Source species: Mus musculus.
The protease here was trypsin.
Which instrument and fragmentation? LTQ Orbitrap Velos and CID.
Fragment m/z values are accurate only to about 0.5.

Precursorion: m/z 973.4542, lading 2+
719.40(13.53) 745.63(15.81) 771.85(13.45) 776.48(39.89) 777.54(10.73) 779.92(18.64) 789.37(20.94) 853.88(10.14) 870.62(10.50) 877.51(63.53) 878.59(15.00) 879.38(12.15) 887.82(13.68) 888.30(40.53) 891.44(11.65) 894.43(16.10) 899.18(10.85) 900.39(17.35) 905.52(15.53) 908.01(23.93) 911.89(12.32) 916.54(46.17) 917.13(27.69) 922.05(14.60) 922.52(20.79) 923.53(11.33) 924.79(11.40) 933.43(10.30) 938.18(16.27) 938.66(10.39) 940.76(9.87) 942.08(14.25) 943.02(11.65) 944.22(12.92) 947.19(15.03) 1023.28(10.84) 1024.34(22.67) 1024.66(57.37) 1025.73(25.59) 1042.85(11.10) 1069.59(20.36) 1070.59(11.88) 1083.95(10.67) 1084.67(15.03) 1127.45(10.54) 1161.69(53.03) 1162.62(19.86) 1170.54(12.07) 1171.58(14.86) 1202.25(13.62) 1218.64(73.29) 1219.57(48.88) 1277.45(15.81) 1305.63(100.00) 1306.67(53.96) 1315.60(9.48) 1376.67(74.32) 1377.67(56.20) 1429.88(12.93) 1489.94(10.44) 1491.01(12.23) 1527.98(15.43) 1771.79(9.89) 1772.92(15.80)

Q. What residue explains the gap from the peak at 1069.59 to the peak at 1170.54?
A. The two peaks differ by 100.95; this matches threonine (T), residue mass 101.05.

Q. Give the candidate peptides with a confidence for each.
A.
* NGPTSLASGHFTGSNVEDR (99%)

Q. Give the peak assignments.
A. 719.40 is y6+, 745.63 is y14++, 776.48 is y7+, 777.54 is y7+ isotope, 877.51 is y8+, 878.59 is y8+ isotope, 888.30 is y17++, 905.52 is b10-NH3+, 916.54 is y18++, 922.52 is b10+, 923.53 is b10+ isotope, 1024.66 is y9+, 1025.73 is y9+ isotope, 1069.59 is b11+, 1070.59 is b11+ isotope, 1161.69 is y10+, 1162.62 is y10+ isotope, 1170.54 is b12+, 1218.64 is y11+, 1219.57 is y11+ isotope, 1305.63 is y12+, 1306.67 is y12+ isotope, 1376.67 is y13+, 1377.67 is y13+ isotope, 1771.79 is b18+